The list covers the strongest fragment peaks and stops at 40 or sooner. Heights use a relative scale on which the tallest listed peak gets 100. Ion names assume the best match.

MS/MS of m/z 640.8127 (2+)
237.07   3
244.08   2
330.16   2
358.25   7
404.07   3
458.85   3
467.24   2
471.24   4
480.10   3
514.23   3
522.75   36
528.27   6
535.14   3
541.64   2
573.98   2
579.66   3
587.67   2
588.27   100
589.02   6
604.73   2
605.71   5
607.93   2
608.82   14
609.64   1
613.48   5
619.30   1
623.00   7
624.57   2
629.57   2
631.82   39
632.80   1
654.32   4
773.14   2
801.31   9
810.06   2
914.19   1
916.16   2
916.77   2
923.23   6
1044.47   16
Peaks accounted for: y2 = 237.07; a1 = 330.16; b1 = 358.25; b2 = 471.24; y4 = 480.10; b3 = 528.27; precursor-18^2 = 631.82; b5 = 801.31; y8 = 923.23; b7 = 1044.47
Suggested sequence: (+229.16)-QLGLC(+57.02)DQMS
Probability: 99%
Modified residues: a TMT 6/10/11-plex tag on the N-terminus and carbamidomethylation on C5
Molecular formula: C49[13C]4H90N13[15N]O18S2
Mass error: +0.4 ppm
Bond coverage: 5 of 8
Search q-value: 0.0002
Source protein: Uridine phosphorylase 2 (Upp2, Q8CGR7)
Protein positions: 312-320

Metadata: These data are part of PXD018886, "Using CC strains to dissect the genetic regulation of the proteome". Origin (species): Mus musculus. Experimental condition: material: liver; strain: Collaborative Cross inbred strains (mixed); mixed: 10 Collaborative Cross mice of both sexes plus pooled reference channel. Proteins were digested with trypsin. MS/MS on Orbitrap Fusion Lumos, fragmentation by CID. Fragment m/z values are accurate only to about 0.5.